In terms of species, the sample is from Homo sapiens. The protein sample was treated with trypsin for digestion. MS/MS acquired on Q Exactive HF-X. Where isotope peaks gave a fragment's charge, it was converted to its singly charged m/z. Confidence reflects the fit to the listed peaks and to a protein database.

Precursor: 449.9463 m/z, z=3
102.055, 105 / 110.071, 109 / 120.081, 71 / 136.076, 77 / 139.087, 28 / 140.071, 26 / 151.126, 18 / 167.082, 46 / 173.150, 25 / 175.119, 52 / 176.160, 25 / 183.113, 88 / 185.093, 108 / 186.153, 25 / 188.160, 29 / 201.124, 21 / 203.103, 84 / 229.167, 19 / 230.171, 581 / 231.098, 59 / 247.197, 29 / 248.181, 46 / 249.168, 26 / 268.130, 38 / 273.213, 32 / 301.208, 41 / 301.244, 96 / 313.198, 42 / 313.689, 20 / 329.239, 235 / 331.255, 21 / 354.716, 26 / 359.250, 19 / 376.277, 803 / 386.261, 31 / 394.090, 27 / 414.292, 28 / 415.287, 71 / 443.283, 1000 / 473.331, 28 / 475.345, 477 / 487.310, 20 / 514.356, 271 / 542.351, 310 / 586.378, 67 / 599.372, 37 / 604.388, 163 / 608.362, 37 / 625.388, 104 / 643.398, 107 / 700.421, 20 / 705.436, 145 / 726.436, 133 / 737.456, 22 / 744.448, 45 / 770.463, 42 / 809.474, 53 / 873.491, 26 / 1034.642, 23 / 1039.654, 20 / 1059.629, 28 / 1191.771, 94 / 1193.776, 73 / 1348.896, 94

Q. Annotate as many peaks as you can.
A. 376.277 (y1), 475.345 (y2), 604.388 (y3), 705.436 (y4), 329.239 (b1), 443.283 (b2), 542.351 (b3), 643.398 (b4), 744.448 (b5), 873.491 (b6), 359.250 (y1-NH3), 586.378 (y3-H2O), 625.388 (b4-H2O), 726.436 (b5-H2O), 301.244 (a1), 415.287 (a2), 514.356 (a3), 183.113 (int VT-H2O), 185.093 (int TT-H2O), 201.124 (int VT), 203.103 (int TT), 231.098 (int TE), 102.055 (immonium E), 230.171 (whole tag)

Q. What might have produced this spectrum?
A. (tmt)-VNVTTEVK(tmt), 0.99

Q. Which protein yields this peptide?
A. Elongation factor 1-alpha 1 (EEF1A1, P68104), residues 283 to 290 (shared; other genes: 1).

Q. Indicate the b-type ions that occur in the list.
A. b1, b2, b3, b4, b5 and b6.